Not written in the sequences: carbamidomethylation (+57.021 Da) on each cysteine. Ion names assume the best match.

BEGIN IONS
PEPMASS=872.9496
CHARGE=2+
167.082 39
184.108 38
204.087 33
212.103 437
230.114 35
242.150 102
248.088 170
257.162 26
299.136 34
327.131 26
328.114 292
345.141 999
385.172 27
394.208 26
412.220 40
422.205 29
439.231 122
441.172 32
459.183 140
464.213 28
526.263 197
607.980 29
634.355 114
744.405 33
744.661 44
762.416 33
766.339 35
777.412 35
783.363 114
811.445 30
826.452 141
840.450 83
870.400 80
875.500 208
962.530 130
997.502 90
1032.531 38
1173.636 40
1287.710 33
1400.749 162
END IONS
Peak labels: 184.108 is int. PN-CO; 212.103 is int. PN; 230.114 is int. TQ; 242.150 is b2+; 248.088 is y2+; 257.162 is int. QK; 299.136 is int. SPN; 327.131 is y3-H2O+; 328.114 is y3-NH3+; 345.141 is y3+; 412.220 is int. ISPN; 439.231 is int. PNLN; 441.172 is y4-H2O+; 459.183 is y4+; 744.405 is b6-H2O+; 762.416 is b6+; 766.339 is y7-NH3+; 783.363 is y7+; 870.400 is y8+; 875.500 is b7+; 962.530 is b8+; 1173.636 is b10+; 1400.749 is b12+
Peptide: LQKTQYISPNLNPND (0.98)
Formula: C76H121N21O26
Monoisotopic mass: 1743.8792 Da
Precursor mass error: +3.1 ppm
Explained intensity: 77%
Backbone bonds with an ion: 8 of 14
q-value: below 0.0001
Source protein: Telomerase protein component 1 (Tep1, P97499)
Residues: 825-839
Organism: Mus musculus
Stretches of unproven order: L1-Q2, K3-Y6, P9-N10, N14-D15

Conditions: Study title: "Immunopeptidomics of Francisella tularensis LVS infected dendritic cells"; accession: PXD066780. Enzyme field: none; sample not digested. The instrument was Q Exactive.